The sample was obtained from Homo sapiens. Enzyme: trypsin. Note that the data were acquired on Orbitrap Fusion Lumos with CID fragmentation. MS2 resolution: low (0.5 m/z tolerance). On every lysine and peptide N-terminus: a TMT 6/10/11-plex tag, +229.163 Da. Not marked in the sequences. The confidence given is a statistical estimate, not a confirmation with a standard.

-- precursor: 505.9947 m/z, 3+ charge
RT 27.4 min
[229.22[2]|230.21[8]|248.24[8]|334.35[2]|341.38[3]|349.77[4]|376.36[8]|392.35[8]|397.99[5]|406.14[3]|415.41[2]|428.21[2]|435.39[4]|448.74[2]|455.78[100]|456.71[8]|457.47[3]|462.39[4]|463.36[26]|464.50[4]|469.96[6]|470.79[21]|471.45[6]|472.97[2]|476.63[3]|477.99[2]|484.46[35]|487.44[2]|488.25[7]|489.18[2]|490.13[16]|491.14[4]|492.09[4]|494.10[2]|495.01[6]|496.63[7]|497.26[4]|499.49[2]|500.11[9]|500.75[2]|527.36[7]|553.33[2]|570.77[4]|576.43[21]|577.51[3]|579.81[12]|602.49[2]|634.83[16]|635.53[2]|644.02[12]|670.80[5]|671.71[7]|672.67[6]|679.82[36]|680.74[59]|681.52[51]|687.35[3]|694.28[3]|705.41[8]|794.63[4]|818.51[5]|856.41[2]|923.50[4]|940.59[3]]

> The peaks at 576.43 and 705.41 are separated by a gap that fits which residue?
The spacing comes out at 128.98. That corresponds to glutamate (E), residue mass 129.04.

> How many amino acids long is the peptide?
The peptide has 9 residues.

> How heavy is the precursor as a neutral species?
1514.962 Da, where the mass equals 3 times (m/z − 1.00728).

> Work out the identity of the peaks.
376.36 -> y1 +K; 463.36 -> y2 +S; 576.43 -> y3 +L; 705.41 -> y4 +E; 818.51 -> y5 +L; 349.77 -> b4++; 940.59 -> b6 +LE; 470.79 -> b6++; 500.11 -> parent-H2O+++; 464.50 -> y2 iso1; 577.51 -> y3 iso1

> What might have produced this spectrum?
#1 ARLQLELSK [0.99]

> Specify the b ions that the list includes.
b4 and b6.

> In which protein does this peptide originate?
Prelamin-A/C (LMNA, P02545), residues 100 to 108.